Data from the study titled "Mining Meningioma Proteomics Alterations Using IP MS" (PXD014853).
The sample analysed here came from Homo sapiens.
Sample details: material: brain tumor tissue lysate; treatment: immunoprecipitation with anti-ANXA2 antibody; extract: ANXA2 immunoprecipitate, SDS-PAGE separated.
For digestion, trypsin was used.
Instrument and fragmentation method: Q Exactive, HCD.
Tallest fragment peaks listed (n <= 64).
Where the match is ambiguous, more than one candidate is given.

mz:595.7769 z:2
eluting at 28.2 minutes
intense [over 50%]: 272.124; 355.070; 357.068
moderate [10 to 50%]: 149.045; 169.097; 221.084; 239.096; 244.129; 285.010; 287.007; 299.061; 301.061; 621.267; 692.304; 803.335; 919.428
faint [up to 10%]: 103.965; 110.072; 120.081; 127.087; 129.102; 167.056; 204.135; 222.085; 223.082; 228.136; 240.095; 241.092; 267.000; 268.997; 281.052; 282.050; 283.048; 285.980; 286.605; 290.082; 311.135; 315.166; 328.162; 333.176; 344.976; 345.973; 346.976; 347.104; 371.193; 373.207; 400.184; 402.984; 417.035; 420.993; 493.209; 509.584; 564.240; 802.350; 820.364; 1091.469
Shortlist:
1. VD(+57.02)VQAGAC(+57.02)EGK: likely, 70%
2. (+57.02)-VDVQAGAC(+57.02)EGK: long shot, 20%
Neutral mass: 1189.539 Da
Annotation (top candidate):
129.102  y1-H2O
204.135  y2
244.129  a2
272.124  b2
311.135  y6++
315.166  y3-H2O
328.162  internal QAGA
333.176  y3
347.104  internal C(+57.02)EG
371.193  b3
400.184  internal D(+57.02)VQ
493.209  y4
564.240  y5
621.267  y6
692.304  y7
802.350  y8-H2O
803.335  y8-NH3
820.364  y8
919.428  y9
1091.469  y10